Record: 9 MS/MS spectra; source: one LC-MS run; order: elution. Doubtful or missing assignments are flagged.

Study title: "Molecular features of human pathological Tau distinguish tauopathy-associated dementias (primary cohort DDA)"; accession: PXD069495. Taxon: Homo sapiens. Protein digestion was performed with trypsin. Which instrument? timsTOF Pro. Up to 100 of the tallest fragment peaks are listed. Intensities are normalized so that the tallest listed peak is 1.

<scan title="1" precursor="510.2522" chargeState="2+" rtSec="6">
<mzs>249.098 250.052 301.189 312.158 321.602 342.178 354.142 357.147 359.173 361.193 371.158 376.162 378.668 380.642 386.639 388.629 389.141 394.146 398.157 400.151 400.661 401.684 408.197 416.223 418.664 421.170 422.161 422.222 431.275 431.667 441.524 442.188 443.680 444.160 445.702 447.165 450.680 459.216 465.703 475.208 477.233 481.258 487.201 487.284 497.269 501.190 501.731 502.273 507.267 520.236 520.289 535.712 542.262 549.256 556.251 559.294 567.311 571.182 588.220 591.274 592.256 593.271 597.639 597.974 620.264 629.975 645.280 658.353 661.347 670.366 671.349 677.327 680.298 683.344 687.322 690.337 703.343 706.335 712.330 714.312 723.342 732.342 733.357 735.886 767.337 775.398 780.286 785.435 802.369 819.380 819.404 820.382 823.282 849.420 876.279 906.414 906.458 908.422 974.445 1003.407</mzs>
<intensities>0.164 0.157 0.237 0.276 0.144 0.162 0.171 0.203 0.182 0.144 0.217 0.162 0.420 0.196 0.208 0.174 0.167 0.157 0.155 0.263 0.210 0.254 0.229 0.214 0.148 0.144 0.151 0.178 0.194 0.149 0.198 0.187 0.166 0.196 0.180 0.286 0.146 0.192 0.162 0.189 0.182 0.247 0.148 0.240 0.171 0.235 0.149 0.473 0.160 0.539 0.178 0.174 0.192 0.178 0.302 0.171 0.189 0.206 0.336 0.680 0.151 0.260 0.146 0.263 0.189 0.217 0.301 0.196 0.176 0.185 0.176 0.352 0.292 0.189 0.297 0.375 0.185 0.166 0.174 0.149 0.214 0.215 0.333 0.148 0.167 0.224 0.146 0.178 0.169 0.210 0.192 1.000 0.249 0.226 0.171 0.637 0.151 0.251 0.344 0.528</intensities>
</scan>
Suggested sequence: unassigned

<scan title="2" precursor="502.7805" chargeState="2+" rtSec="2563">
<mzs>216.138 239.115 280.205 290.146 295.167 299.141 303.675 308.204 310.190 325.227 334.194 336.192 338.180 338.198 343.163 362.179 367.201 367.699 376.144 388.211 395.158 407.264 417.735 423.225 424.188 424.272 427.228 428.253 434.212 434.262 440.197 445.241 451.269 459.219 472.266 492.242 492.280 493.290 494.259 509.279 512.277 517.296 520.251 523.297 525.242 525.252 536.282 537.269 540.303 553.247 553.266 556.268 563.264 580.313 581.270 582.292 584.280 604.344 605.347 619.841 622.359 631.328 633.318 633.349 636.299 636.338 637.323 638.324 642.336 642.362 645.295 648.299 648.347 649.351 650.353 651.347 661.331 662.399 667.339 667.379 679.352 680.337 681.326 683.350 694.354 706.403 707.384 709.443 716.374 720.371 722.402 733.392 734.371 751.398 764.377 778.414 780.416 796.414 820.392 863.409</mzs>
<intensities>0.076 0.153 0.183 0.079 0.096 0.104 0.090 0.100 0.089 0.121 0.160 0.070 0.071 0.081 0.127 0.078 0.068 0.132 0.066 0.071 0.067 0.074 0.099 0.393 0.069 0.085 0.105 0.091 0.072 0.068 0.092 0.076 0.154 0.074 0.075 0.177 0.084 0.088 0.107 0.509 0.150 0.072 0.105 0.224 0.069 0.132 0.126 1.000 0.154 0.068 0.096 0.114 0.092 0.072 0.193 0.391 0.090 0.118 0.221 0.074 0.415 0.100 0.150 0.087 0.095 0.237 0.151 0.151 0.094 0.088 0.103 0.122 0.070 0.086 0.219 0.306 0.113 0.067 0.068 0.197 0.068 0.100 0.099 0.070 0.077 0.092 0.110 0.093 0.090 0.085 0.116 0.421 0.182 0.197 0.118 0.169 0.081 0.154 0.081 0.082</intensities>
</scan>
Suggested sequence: unknown

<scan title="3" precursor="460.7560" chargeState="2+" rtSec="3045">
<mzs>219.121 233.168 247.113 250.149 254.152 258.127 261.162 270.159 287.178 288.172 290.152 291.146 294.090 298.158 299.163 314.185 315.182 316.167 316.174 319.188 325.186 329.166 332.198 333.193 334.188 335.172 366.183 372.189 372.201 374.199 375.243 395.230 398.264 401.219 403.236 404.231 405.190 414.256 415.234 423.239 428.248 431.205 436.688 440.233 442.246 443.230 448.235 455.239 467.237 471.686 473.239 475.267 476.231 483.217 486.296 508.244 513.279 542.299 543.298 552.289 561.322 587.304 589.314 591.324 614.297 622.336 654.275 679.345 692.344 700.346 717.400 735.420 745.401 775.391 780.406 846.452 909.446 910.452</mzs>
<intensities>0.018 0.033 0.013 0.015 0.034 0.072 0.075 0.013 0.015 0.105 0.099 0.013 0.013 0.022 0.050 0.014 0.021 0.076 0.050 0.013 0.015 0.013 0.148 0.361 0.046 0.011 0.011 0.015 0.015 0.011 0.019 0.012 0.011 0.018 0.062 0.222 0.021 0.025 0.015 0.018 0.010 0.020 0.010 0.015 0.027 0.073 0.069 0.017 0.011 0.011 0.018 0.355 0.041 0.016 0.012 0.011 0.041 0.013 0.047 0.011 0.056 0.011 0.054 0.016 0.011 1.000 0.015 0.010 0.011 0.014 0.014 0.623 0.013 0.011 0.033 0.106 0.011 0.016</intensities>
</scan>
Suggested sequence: not identified

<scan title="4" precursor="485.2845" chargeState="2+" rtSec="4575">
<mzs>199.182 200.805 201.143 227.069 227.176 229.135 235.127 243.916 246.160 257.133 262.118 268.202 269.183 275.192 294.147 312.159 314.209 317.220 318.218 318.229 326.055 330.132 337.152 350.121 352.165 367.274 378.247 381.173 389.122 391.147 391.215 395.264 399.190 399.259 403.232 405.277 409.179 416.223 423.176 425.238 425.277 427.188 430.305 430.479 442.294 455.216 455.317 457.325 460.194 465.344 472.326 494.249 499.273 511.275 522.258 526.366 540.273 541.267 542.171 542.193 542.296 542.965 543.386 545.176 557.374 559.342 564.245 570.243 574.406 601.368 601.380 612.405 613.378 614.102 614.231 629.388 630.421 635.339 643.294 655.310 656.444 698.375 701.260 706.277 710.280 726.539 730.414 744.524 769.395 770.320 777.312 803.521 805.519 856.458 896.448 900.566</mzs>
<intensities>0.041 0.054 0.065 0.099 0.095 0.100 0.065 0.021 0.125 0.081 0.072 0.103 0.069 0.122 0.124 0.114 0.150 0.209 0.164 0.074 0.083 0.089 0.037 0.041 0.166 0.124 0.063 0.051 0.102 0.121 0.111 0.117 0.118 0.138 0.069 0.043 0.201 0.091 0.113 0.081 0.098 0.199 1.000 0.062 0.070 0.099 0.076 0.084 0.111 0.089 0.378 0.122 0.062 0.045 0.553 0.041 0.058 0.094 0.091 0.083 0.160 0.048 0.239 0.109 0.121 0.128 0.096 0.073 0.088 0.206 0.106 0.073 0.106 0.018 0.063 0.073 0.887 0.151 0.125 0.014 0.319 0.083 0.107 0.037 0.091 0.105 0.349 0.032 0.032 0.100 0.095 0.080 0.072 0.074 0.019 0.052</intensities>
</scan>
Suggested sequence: none found

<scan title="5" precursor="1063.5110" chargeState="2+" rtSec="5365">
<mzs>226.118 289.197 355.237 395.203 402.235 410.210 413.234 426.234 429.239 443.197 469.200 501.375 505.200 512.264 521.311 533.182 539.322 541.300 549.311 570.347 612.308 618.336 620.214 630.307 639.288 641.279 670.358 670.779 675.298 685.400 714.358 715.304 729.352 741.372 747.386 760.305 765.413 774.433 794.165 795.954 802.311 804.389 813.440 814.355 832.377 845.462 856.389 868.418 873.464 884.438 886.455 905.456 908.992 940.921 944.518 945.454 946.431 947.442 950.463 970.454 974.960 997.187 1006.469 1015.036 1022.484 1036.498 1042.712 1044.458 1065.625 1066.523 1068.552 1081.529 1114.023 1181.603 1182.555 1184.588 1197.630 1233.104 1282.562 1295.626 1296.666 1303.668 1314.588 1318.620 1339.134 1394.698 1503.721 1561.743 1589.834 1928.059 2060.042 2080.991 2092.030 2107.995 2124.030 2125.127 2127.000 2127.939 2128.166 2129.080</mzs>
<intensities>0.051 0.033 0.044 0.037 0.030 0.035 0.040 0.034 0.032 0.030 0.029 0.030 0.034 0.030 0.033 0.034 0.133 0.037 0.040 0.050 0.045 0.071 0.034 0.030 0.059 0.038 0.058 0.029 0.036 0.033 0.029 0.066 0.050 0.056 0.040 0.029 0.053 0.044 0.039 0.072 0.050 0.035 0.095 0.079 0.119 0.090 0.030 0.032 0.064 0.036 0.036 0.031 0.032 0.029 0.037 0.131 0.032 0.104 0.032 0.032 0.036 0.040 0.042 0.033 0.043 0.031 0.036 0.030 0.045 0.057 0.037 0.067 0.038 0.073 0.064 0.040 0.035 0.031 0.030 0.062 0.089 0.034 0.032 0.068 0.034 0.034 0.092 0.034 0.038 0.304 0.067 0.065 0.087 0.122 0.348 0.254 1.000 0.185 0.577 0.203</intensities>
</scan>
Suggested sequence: not identified

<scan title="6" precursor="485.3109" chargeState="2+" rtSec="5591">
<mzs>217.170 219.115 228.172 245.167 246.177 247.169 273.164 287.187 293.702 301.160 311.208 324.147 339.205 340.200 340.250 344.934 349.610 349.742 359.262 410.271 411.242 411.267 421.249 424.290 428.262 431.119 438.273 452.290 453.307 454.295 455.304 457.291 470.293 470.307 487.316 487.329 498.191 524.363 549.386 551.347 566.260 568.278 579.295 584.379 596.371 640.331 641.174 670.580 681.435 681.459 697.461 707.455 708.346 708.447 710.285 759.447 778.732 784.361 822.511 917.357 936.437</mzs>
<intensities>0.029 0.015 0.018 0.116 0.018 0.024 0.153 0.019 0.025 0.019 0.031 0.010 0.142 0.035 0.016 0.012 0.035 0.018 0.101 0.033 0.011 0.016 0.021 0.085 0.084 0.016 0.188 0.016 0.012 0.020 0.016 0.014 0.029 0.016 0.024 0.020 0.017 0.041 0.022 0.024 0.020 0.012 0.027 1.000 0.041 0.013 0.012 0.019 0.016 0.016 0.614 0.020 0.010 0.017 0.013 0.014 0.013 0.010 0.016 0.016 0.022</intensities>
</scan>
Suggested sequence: none found

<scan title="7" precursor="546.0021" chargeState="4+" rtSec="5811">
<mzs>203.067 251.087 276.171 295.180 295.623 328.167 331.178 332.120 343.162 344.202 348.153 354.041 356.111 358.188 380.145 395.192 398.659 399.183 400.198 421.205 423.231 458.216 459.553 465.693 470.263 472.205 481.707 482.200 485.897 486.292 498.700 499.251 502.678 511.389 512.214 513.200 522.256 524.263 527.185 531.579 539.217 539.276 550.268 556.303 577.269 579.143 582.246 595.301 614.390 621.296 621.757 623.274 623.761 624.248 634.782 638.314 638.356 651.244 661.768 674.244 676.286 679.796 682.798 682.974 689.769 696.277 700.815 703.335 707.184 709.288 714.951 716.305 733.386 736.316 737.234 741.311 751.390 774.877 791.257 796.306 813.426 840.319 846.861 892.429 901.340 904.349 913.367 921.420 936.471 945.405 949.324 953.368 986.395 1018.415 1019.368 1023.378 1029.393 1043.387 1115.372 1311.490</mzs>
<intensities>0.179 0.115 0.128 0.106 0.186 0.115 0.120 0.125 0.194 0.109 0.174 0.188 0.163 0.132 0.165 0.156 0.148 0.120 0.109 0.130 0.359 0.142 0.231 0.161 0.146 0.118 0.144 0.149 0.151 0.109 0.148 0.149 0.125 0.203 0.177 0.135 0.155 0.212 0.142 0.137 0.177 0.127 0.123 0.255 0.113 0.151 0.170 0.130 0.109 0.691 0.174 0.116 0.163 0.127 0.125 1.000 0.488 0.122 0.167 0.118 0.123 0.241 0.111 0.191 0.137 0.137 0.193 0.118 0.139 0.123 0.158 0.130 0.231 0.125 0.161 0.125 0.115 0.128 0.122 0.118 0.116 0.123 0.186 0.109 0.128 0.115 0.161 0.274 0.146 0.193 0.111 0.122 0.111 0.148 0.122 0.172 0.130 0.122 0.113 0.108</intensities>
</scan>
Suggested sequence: unknown

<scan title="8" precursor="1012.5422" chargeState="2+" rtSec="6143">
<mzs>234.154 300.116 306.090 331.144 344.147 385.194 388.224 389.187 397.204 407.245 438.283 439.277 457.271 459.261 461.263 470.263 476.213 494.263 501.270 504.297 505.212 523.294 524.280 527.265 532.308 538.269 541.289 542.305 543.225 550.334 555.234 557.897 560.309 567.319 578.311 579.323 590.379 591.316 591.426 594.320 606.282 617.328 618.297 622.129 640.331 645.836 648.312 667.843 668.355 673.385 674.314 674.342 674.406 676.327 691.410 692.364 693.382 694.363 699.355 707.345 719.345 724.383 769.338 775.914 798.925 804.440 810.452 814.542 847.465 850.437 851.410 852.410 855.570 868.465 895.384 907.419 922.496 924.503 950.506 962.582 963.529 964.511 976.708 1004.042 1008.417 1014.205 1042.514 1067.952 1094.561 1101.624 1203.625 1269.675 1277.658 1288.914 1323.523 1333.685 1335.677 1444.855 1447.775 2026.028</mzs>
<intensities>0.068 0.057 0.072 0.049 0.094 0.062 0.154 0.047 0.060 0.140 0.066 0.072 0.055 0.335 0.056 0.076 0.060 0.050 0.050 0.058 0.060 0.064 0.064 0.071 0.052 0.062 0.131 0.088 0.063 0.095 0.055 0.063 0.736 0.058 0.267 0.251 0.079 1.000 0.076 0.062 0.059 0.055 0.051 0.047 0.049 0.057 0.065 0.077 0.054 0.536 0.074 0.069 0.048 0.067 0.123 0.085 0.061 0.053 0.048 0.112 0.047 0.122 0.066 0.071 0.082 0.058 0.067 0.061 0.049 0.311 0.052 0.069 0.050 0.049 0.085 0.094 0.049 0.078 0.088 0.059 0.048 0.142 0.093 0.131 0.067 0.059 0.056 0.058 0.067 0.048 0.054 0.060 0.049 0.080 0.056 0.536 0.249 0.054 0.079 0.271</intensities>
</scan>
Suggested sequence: no peptide assigned

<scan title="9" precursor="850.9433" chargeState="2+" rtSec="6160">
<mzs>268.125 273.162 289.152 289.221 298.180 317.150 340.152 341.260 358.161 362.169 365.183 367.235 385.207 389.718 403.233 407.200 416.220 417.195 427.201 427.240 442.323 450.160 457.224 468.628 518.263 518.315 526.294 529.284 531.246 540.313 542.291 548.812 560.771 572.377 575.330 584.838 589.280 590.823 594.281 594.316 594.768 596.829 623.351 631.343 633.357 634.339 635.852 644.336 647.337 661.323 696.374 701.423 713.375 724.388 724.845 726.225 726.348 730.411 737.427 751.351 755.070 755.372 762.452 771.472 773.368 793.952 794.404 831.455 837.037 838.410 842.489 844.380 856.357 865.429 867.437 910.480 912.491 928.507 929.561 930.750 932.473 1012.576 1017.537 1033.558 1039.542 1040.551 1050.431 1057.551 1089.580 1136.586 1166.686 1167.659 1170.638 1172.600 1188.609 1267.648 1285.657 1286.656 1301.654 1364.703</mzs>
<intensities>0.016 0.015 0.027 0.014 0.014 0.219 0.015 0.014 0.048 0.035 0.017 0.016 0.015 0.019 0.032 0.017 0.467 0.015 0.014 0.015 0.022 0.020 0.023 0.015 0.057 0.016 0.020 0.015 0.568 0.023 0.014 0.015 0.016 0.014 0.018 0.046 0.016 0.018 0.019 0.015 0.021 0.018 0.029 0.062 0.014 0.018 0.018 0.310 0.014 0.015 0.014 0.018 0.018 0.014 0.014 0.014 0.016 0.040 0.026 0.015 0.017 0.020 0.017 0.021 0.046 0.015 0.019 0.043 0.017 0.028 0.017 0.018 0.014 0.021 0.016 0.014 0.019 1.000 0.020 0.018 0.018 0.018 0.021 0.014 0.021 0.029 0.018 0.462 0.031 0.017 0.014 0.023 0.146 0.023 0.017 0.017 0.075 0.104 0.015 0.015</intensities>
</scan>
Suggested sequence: no reliable match